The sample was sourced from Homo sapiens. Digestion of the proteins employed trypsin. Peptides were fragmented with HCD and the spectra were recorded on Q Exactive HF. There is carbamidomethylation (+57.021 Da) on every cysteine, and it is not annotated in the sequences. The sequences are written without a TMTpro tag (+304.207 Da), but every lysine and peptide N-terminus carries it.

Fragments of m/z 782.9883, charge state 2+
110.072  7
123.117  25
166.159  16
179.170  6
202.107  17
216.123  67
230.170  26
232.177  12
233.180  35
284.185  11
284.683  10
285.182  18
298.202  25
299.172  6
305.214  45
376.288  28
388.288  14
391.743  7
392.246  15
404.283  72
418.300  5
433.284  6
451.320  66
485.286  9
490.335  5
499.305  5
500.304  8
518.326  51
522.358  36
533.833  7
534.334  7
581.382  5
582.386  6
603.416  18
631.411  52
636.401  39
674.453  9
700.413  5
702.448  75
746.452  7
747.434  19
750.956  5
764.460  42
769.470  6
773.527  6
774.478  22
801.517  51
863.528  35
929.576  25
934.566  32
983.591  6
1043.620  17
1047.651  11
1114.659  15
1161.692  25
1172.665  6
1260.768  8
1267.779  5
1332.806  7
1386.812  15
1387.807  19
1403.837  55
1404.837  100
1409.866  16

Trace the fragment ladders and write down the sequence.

A precursor at m/z 782.9883 with charge 2+ means a neutral mass of 1563.962 Da.

y ions: C-terminus first, starting mass water plus a proton (19.018):
y1 451.320: +432.302 = K(+304.21)
y2 522.358: +71.038 = A
y3 636.401: +114.043 = N
y4 764.460: +128.059 = Q
y5 863.528: +99.068 = V
y6 934.566: +71.038 = A
y7 1047.651: +113.085 = L/I
y8 1161.692: +114.041 = N
Taking the last y ion from MH+ leaves 403.28 = V with the terminal +304.21

With a proton (1.007) as the starting point, the b ladder from the N-terminus reads:
b1 404.283: +403.276 = V with the terminal +304.21
b2 518.326: +114.043 = N
b3 631.411: +113.085 = L/I
b4 702.448: +71.037 = A
b5 801.517: +99.069 = V
b6 929.576: +128.059 = Q
b7 1043.620: +114.044 = N
b8 1114.659: +71.039 = A
MH+ minus water minus the last b ion: 432.30 = K(+304.21)

The matched sequence, VNLAVQNAK, has a theoretical mass of 1563.959 Da. Caveat: nothing in these steps tells L from I.

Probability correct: 0.99
Marked peaks: [(299.17, "int NLA"), (305.21, "cleaved tag"), (376.29, "a1"), (404.28, "b1"), (451.32, "y1"), (490.34, "a2"), (518.33, "b2"), (522.36, "y2"), (603.42, "a3"), (631.41, "b3"), (636.40, "y3"), (674.45, "a4"), (702.45, "b4"), (746.45, "y4-H2O"), (747.43, "y4-NH3"), (764.46, "y4"), (773.53, "a5"), (774.48, "precursor-NH3 2+"), (801.52, "b5"), (863.53, "y5"), (929.58, "b6"), (934.57, "y6"), (1043.62, "b7"), (1047.65, "y7"), (1114.66, "b8"), (1161.69, "y8")]